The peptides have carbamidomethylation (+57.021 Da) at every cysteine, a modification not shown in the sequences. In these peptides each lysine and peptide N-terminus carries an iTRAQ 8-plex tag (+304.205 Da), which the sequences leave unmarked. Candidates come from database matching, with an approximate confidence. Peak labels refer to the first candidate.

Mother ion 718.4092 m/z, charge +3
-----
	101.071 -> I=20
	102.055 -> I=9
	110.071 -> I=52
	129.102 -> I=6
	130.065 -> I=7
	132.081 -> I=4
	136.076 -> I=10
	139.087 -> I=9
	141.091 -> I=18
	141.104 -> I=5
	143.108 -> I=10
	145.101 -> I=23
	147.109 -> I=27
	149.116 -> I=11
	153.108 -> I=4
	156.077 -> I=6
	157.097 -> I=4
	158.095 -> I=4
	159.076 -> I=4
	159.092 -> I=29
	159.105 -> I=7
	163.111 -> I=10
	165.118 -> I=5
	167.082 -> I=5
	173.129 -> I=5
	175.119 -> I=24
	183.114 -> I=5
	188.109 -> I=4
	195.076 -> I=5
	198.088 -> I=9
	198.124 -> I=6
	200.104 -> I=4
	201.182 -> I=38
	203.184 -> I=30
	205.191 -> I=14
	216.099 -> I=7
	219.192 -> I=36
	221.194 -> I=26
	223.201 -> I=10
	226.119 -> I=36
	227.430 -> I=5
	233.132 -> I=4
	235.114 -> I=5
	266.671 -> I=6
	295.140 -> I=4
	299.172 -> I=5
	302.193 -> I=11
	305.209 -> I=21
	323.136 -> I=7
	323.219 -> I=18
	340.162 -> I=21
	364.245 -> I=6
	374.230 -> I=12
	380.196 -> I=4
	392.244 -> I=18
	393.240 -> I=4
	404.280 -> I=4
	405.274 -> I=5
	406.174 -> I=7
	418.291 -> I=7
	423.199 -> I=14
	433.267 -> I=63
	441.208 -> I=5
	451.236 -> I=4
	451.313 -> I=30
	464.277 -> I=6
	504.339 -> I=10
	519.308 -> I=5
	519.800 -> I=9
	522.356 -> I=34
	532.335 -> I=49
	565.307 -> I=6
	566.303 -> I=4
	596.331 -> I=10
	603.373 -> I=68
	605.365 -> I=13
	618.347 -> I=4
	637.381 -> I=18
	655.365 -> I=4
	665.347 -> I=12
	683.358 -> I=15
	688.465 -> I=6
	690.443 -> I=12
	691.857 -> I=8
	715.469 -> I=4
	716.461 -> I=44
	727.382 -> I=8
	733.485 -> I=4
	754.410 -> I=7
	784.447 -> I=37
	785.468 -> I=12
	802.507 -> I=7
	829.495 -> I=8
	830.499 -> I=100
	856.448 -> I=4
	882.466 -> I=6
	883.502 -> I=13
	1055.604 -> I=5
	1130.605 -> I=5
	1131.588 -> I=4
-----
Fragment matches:
451.31	y1 +K
522.36	y2 +A
637.38	y3 +D
784.45	y4 +F
883.50	y5 +V
433.27	b1 +Q
532.34	b2 +V
603.37	b3 +A
716.46	b4 +L
830.50	b5 +N
1055.60	b7 +PQ
405.27	a1
504.34	a2
688.47	a4
802.51	a5
299.17	internal ALN
340.16	internal NPQ
441.21	internal PQNT
101.07	imm Q
305.21	whole tag
Proposed peptide: QVALNPQNTVFDAK, secure
Modifications: only the fixed ones
Chemical formula: C82[13C]14H157N25[15N]2O28
Monoisotopic mass: 2152.2102 Da
Precursor mass error: -2.0 ppm
Cleavages seen: 11 of 13
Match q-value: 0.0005

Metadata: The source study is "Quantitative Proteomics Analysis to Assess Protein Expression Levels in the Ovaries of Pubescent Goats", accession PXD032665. The specimen is from Capra hircus. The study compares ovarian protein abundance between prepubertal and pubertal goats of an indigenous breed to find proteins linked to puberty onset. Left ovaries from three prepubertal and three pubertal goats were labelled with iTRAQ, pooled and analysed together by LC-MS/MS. The sample: strain: Anhui white goat; material: ovary; itraq mix: prepubertal and pubertal ovaries. Proteolytic enzyme: trypsin. For these measurements the instrument was Q Exactive HF.